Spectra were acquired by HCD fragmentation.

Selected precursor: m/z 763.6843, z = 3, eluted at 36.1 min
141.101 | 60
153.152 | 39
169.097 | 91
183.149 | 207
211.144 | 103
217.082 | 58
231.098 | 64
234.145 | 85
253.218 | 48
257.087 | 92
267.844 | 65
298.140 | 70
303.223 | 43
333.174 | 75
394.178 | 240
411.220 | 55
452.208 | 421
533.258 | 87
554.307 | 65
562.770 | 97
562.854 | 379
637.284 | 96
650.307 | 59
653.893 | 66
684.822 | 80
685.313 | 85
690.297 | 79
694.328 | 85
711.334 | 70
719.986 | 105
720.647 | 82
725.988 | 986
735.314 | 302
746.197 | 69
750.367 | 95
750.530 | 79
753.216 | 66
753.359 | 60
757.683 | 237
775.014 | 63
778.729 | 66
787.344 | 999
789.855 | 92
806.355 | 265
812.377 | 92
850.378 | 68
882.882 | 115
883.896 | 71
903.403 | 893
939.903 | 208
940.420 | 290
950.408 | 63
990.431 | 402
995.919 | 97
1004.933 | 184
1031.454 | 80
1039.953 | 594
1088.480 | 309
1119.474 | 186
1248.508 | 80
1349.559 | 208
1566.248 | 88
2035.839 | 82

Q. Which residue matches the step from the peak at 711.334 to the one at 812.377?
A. The residue matching the gap of 101.043 is threonine (T), residue mass 101.048.

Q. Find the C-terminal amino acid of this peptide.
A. Lysine (K)

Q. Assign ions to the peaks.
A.
mz,ion
725.988,y21+++
903.403,y9
1039.953,y20++
452.208,y9++
990.431,y10
1088.480,y21++
735.314,y7
806.355,y8
757.683,parent-H2O+++
939.903,y18++
1349.559,y13
183.149,a2
1119.474,y11
882.882,y17++
211.144,b2
995.919,y19-NH3++
812.377,b8
789.855,y15++
169.097,int PA
533.258,y5
685.313,b13-NH3++
684.822,b13-H2O++
1031.454,y20-NH3++
1248.508,y12
333.174,y3
298.140,int PAE
711.334,b7
231.098,int ET
141.101,int PA-CO
650.307,b12++
217.082,int ES
411.220,b4

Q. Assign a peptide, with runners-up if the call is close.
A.
1) LPAENGETKTEESPASDEAGEK: secure